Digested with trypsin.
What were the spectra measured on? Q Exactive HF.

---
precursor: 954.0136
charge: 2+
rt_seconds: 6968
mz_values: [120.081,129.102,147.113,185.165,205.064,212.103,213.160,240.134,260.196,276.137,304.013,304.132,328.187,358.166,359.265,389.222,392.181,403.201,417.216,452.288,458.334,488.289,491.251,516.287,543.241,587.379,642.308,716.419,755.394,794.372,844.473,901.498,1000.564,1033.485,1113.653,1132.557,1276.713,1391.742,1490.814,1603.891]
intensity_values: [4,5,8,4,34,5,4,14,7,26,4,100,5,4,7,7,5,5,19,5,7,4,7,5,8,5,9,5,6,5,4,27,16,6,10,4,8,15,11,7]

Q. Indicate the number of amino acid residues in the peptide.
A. Number of residues: 17.

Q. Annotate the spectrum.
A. 129.10 y_1-H2O, 147.11 y_1, 185.17 VI-CO internal, 205.06 b_2, 213.16 VI internal, 240.13 b_3-CH4SO, 260.20 y_2, 276.14 a_3, 304.13 b_3, 328.19 IVD internal, 359.27 y_3, 389.22 a_4, 392.18 DYL internal, 417.22 b_4, 452.29 b_5-CH4SO, 458.33 y_4, 488.29 a_5, 491.25 IVDY internal, 516.29 b_5, 587.38 y_5, 716.42 y_6, 794.37 b_7, 844.47 y_7, 901.50 y_8, 1000.56 y_9, 1113.65 y_10, 1276.71 y_11, 1391.74 y_12, 1490.81 y_13, 1603.89 y_14

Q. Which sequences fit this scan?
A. M[Oxidation]GVIVDYLVGQEEVVIK
Estimated probability: 0.99

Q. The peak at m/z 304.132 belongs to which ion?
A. Assignment for m/z 304.132: b_3, i.e. the first 3 residues (MGV), charge 1+.

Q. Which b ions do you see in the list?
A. b2, b3, b4, b5 and b7.